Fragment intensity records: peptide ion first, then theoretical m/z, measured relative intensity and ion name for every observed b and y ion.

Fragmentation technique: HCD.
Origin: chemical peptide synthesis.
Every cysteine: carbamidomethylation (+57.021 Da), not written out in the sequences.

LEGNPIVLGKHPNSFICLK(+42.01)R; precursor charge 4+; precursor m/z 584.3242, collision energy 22
243.134 28 b2
309.673 2 y4^2
345.224 2 y2
366.215 2 y5^2
414.198 9 b4
457.258 2 b13^3
458.309 7 y3
511.251 7 b5
535.291 4 b15^3
570.987 5 y14^3
572.986 5 b16^3
579.835 19 b11^2
588.813 22 y9^2
618.339 18 y4
624.335 9 b6
626.329 2 b17^3
641.033 14 y16^3
698.054 100 y18^3
723.404 8 b7
731.423 9 y5
741.069 53 y19^3
749.901 21 y12^2
802.433 5 b15^2
806.443 31 y13^2
855.977 45 y14^2
858.975 4 b16^2
961.046 4 y16^2
965.524 4 y7

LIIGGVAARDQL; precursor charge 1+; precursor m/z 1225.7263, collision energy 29
227.175 3 b2
454.302 4 b5
531.289 6 y4
553.371 6 b6
624.408 5 b7
695.445 4 b8
851.546 22 b9
886.474 4 y9
966.573 62 b10
1094.632 13 b11
1112.642 100 y11

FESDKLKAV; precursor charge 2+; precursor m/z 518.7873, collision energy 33
118.086 19 y1
189.123 38 y2
277.118 69 b2
317.218 31 y3
364.150 7 b3
380.732 19 y7^2
424.729 7 b7^2
430.302 9 y4
445.253 20 y8^2
460.248 20 b8^2
479.177 8 b4
558.397 21 y5
607.272 9 b5
673.424 10 y6
720.356 27 b6
760.456 100 y7
848.451 6 b7
889.499 34 y8

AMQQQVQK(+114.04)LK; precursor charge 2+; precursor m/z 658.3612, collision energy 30
147.113 49 y1
203.085 44 b2
260.197 34 y2
331.143 45 b3
459.202 21 b4
493.293 6 y7^2
502.335 67 y3
557.322 26 y8^2
587.261 20 b5
622.843 19 y9^2
630.393 100 y4
686.329 16 b6
729.462 99 y5
814.388 5 b7
857.520 87 y6
985.579 96 y7
1056.526 5 b8
1113.637 40 y8
1169.609 5 b9